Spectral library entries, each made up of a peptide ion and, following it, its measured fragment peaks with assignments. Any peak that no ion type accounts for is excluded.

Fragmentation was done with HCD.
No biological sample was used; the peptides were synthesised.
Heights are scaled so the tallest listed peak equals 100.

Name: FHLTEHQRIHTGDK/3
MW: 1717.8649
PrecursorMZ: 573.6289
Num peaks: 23
110.071 3 Imm-H
120.080 3 Imm-F
129.103 11 y1-H2O
130.086 2 y1-NH3
147.113 7 y1
257.140 11 a2
285.134 48 b2
319.160 3 y3
398.217 10 b3
420.207 5 y4
524.607 42 y13^3
546.288 10 y9^2
567.628 24 precursor-H2O^3
567.960 29 precursor-NH3^3
610.809 4 y10^2
650.341 4 b10^2
652.333 3 y6-H2O
652.829 3 y11-NH3^2
661.334 30 y11^2
708.869 11 y12-H2O^2
717.876 100 y12^2
786.407 6 y13^2
786.894 11 b13^2
Est. probability: 99%

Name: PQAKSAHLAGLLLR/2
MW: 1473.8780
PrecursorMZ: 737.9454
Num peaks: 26
110.071 7 Imm-H
175.119 36 y1
198.124 16 a2
200.140 10 int AK
226.118 77 b2
297.155 46 b3
401.292 8 y3
425.254 11 b4
525.829 6 y10^2
565.317 6 b6-H2O
571.397 12 y5
583.323 7 b6
589.878 16 y11^2
625.394 44 y12^2
642.428 35 y6
680.417 12 y13-H2O^2
680.912 27 y13-NH3^2
689.425 13 y13^2
728.943 11 precursor-H2O^2
755.513 39 y7
833.469 13 b8
892.570 56 y8
963.612 38 y9
1050.640 100 y10
1178.745 35 y11
1249.775 59 y12
Est. probability: 99%

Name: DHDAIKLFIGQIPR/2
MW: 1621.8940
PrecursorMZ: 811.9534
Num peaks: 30
110.071 18 Imm-H
120.081 24 Imm-F
175.119 23 y1
225.097 15 a2
235.081 8 b2-H2O
253.093 82 b2
255.144 16 y2-NH3
261.158 9 int LF
272.172 23 y2
299.172 9 int IGQ
324.131 12 int HDA
350.109 20 b3-H2O
368.120 84 b3
385.256 8 y3
411.159 8 a4
421.146 13 b4-H2O
439.156 79 b4
446.243 7 int FIGQ
534.234 6 b5-H2O
552.244 15 b5
570.337 24 y5
683.420 25 y6
775.409 8 b7-H2O
793.415 11 b7
830.491 58 y7
943.576 78 y8
1071.663 100 y9
1184.756 31 y10
1255.771 27 y11
1370.829 21 y12
Est. probability: 99%

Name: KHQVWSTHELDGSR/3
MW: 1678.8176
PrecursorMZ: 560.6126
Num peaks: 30
102.055 4 Imm-E
110.071 100 Imm-H
158.092 7 y1-NH3
159.091 12 Imm-W
175.119 19 y1
200.140 11 int QV-CO
228.134 6 int QV
239.113 12 int TH
266.124 15 int HQ
266.160 6 b2
319.172 46 y3
365.191 7 int HQV
407.198 19 y7^2
434.200 15 y4
457.718 5 y8^2
495.218 4 int HELD
501.238 8 y9^2
517.917 7 y13^3
518.250 10 y13^3+i
547.284 36 y5
594.273 11 y10^2
658.316 9 y6-H2O
676.325 44 y6
698.832 4 y12-H2O^2
699.332 10 y12-NH3^2
813.385 17 y7
914.428 6 y8
1001.462 17 y9
1187.542 16 y10
1286.614 7 y11
Est. probability: 99%